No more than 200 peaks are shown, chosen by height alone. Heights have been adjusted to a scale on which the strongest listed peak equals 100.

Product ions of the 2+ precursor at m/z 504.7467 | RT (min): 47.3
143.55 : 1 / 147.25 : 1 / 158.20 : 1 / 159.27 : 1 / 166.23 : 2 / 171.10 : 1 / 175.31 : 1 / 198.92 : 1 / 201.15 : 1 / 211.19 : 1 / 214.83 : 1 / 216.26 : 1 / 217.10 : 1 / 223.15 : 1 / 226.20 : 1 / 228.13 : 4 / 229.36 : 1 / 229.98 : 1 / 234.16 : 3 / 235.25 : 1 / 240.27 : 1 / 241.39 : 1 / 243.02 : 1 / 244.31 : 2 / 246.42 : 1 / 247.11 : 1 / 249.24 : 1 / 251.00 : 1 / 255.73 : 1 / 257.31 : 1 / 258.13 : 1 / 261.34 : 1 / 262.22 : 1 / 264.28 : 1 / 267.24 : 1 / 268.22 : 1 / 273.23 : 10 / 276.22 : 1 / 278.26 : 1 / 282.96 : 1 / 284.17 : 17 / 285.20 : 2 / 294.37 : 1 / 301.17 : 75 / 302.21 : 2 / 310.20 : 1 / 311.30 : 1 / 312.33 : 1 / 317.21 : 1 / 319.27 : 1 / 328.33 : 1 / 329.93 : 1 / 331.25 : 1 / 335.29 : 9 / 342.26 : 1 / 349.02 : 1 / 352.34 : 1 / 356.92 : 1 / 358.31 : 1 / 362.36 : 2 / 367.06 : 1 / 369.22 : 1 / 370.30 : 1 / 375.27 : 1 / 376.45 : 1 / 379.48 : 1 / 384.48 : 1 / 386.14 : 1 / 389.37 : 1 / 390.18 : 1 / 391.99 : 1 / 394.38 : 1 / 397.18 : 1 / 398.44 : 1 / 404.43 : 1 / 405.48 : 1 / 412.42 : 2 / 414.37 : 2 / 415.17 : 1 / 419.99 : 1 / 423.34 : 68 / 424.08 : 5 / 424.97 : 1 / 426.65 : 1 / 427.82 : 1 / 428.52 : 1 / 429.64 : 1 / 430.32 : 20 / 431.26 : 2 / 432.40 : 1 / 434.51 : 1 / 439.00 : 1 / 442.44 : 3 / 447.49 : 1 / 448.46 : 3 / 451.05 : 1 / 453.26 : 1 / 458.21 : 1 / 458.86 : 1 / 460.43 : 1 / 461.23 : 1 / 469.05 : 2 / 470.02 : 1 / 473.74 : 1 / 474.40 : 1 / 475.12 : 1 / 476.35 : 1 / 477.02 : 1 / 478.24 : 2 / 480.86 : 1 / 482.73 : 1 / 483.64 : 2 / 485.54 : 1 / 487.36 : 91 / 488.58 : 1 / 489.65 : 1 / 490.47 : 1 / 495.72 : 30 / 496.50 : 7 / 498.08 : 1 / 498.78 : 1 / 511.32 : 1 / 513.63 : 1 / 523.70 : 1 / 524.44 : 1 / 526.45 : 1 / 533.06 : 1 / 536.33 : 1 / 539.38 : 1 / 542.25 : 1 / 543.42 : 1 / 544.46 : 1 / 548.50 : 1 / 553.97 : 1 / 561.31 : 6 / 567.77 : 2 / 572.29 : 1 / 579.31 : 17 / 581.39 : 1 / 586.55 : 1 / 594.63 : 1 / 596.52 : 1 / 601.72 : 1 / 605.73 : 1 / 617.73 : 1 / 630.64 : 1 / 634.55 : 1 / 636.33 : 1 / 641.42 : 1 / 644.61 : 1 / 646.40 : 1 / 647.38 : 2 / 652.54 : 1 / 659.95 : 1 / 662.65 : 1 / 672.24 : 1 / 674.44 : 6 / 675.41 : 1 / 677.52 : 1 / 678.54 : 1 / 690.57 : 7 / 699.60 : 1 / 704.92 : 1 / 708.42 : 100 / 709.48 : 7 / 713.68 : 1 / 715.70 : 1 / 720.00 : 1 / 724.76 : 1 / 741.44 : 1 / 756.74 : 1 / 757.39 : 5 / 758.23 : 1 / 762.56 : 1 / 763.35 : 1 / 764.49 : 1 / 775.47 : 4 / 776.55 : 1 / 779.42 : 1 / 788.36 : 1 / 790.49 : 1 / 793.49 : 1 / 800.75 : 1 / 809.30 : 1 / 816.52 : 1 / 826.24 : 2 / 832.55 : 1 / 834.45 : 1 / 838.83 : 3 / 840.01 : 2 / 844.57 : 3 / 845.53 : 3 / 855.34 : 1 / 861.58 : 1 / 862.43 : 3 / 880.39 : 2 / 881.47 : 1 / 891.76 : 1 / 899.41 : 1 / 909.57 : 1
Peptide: YHEMITSK
Confidence in the match: 90%
Not ruled out: n/a
Elemental formula: C44H69N11O14S; Theoretical neutral mass: 1007.4746 Da; Matched intensity: 62%; Bond coverage: 7 of 7; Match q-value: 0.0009; Precursor neutral mass: 1007.479 Da; Order taken from the database: none
Explained peaks: 234.16 [y2], 273.23 [a2], 284.17 [b2-NH3], 301.17 [b2], 335.29 [y3], 423.34 [y7^2], 430.32 [b3], 431.26 [b3+i], 448.46 [y4], 495.72 [precursor-H2O^2], 579.31 [y5], 674.44 [b5], 675.41 [b5+i], 690.57 [y6-H2O], 708.42 [y6], 709.48 [y6+i], 757.39 [b6-H2O], 758.23 [b6-H2O+i], 775.47 [b6], 776.55 [b6+i], 844.57 [b7-H2O], 862.43 [b7]

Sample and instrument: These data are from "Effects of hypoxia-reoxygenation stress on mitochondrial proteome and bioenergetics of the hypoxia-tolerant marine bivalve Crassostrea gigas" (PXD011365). In terms of species, the sample is from Magallana gigas. Sample conditions: material: gill mitochondria. Cleavage enzyme: trypsin. Fragmented using CID. Low-resolution MS/MS; allow 0.5 m/z on fragment masses.